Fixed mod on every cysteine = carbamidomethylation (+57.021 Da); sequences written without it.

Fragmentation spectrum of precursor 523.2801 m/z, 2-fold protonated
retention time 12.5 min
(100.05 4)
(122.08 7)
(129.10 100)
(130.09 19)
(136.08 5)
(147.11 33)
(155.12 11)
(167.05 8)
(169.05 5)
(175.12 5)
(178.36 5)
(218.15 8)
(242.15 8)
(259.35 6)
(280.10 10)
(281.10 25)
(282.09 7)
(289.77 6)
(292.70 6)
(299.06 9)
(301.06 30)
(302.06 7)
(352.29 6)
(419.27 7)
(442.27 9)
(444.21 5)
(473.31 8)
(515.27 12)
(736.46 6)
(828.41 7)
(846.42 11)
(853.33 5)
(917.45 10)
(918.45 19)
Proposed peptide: KADEEIAAAK (99%)
PTMs: none
Calculated mass: 1044.5451 Da
Share of listed intensity explained: 47%
Backbone bonds with an ion: 6 of 9
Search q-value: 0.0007
From protein: Hydroxymethylglutaryl-CoA synthase (Os09g0521400, Q0J095)
Residues: 451-460
Observed mass: 1044.546 Da
Order not fixed by the main ion series: D3-E4, I6-A8
Marked peaks: 129.10 = y1-H2O | 130.09 = y1-NH3 | 147.11 = y1 | 218.15 = y2 | 444.21 = b4 | 473.31 = y5 | 828.41 = b8 | 846.42 = y8 | 917.45 = y9

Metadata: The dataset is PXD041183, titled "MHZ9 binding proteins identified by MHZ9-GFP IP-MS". Species: Oryza sativa. The sample: material: etiolated seedlings; treatment: ethylene; dose: 10 μL/L; time: 8 h ethylene, 2-day-old seedlings; extract: GFP-Trap immunoprecipitation. Proteins were subjected to digestion with trypsin. Spectra were acquired on Q Exactive.